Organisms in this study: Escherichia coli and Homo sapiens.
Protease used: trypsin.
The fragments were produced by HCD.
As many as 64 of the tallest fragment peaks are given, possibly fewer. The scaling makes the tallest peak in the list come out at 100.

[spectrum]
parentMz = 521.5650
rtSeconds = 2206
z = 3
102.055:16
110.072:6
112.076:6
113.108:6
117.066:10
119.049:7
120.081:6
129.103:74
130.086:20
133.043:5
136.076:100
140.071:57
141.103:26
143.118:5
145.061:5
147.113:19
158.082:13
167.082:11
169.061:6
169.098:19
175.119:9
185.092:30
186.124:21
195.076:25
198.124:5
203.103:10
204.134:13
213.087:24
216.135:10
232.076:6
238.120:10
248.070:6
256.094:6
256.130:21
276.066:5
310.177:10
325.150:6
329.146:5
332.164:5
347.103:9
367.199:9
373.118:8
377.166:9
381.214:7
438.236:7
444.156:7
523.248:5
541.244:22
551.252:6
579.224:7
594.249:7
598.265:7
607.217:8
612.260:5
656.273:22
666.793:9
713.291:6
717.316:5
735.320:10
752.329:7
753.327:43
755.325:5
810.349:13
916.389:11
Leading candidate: unassigned
Observed mass: 1561.673 Da